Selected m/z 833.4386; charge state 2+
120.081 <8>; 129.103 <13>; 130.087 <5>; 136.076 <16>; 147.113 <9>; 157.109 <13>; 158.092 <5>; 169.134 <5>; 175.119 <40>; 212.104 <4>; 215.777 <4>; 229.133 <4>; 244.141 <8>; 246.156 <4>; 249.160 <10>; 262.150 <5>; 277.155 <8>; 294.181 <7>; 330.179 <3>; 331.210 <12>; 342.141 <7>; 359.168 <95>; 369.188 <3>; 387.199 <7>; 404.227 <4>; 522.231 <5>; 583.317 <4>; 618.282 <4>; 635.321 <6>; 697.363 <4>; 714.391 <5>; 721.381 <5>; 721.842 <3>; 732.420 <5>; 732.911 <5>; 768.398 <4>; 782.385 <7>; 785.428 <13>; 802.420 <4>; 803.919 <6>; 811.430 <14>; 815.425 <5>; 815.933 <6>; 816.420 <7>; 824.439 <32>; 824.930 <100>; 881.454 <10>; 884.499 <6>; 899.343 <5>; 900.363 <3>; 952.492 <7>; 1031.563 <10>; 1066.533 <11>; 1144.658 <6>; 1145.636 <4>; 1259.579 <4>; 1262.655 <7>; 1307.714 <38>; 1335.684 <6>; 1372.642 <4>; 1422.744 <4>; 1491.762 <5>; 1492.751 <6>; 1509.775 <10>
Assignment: RSDYLFVAGGPVGTAR
Probability correct: 0.99
Calculated monoisotopic mass: 1664.8635 Da | Backbone bonds with an ion: 12 of 15 | Source protein: Superoxide dismutase (Esi_0056_0049, D8LPY1) | Measured neutral mass: 1664.863 Da | Order not shown by the fragments: P11-V12, G13-T14
Annotation:
m/z 120.081: imm F
m/z 136.076: imm Y
m/z 157.109: y1-H2O
m/z 158.092: y1-NH3
m/z 175.119: y1
m/z 212.104: internal GGP
m/z 229.133: y2-NH3
m/z 244.141: b2
m/z 246.156: y2
m/z 249.160: internal YL-CO
m/z 277.155: internal YL
m/z 330.179: y3-NH3
m/z 342.141: b3-NH3
m/z 359.168: b3
m/z 387.199: y4-NH3
m/z 404.227: y4
m/z 522.231: b4
m/z 583.317: y6-NH3
m/z 635.321: b5
m/z 697.363: y8-NH3
m/z 714.391: y8
m/z 768.398: y9-NH3
m/z 782.385: b6
m/z 785.428: y9
m/z 824.439: precursor-H2O²⁺
m/z 824.930: precursor-NH3²⁺
m/z 881.454: b7
m/z 884.499: y10
m/z 952.492: b8
m/z 1031.563: y11
m/z 1066.533: b10
m/z 1144.658: y12
m/z 1262.655: b12
m/z 1307.714: y13
m/z 1422.744: y14
m/z 1491.762: b15
m/z 1492.751: y15-NH3
m/z 1509.775: y15

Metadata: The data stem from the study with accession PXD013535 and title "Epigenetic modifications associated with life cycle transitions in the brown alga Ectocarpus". Taxonomy: Ectocarpus siliculosus. The sample: strain: Ec32; material: histones from isolated nuclei; extract: acid-extracted histones, SDS-PAGE gel band, protease digest. Peptides were generated by digestion with trypsin. Acquisition: HCD on Q Exactive HF-X.